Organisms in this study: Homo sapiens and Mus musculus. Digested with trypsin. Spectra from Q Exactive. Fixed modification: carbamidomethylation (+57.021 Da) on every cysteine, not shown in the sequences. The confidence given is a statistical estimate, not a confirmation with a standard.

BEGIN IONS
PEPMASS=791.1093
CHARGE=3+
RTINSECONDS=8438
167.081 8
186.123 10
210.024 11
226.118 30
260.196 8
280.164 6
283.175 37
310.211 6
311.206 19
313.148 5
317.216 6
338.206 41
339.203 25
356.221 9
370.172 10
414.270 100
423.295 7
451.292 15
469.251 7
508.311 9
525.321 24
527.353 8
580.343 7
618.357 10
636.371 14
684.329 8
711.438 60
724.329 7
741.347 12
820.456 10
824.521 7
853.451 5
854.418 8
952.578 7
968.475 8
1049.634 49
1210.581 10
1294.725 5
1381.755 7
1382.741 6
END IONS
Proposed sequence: (pyro)-QILLGPNTGLSGGMPGALPSLPGKI (prob. 0.99)
Molecular formula: C107H179N27O31S; Calculated monoisotopic mass: 2370.2981 Da; Precursor mass error: +3.4 ppm; Intensity explained: 78%; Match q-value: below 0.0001; Protein's organism: Homo sapiens; Neutral mass: 2370.306 Da
What each peak is: 186.123 [int(GK)], 226.118 [int(PGA)], 260.196 [y2+], 283.175 [int(PGK)], 310.211 [a3+], 313.148 [int(PNT)], 317.216 [y3+], 338.206 [b3+], 339.203 [int(PGAL)], 356.221 [y7++], 370.172 [int(GPNT)], 414.270 [y4+], 423.295 [a4+], 451.292 [b4+], 508.311 [b5+], 525.321 [y11++], 527.353 [y5+], 580.343 [int(PSLPGK)], 711.438 [y7+], 820.456 [b8+], 824.521 [y8+], 952.578 [y10+], 1049.634 [y11+], 1294.725 [y14+], 1381.755 [y15+]